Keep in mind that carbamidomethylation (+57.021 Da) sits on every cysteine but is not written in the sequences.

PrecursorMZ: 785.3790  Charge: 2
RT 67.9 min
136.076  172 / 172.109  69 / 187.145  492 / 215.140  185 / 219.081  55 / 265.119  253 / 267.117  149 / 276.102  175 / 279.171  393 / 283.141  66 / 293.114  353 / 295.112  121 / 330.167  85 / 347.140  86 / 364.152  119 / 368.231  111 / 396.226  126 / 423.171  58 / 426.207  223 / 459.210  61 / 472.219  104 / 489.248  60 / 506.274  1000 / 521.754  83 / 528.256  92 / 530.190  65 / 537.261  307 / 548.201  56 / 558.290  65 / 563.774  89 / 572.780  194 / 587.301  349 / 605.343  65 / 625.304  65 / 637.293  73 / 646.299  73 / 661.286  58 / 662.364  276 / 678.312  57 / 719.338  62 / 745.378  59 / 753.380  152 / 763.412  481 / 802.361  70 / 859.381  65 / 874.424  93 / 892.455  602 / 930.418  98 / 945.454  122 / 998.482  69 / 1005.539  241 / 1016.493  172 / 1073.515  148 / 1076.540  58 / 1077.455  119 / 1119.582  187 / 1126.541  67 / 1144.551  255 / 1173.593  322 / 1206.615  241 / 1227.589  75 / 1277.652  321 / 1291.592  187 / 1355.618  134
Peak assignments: a2 at 187.145, b2 at 215.140, int(GAM(+15.99)) at 276.102, y2 at 279.171, b3 at 330.167, int(AGAM(+15.99)) at 347.140, int(GAM(+15.99)F) at 423.171, y3 at 426.207, b4 at 459.210, b11-18(2+) at 528.256, b11(2+) at 537.261, b12-18(2+) at 563.774, b12(2+) at 572.780, b5 at 587.301, y6 at 625.304, b13-18(2+) at 637.293, b13(2+) at 646.299, y13(2+) at 678.312, b7 at 745.378, precursor-64(2+) at 753.380, b8 at 874.424, b9 at 945.454, b10-18 at 998.482, b10 at 1016.493, b11 at 1073.515, b12-18 at 1126.541, b12 at 1144.551, b13-64 at 1227.589, b13 at 1291.592, y13 at 1355.618
Candidate peptides: {"TIDEKGTEAAGAM(+15.99)FL": "high"}
PTMs: oxidation on M13; Calculated mass: 1568.7392 Da; Bond coverage: 11 of 14; Source protein: Alpha-1-antitrypsin (SERPINA1, P01009); Position in protein: 363-377; Species: Homo sapiens; Neutral mass: 1568.743 Da; Order taken from the database: T1-I2, G6-T7, F14-L15

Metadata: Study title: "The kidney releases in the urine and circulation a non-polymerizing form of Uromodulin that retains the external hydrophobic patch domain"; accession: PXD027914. The sample material stems from Homo sapiens. Recorded for this sample: method: Orbitrap Fusion Lumos, chymotrypsin digest, EThcD. Protein digestion was performed with chymotrypsin. The experiment used HCD for fragmentation.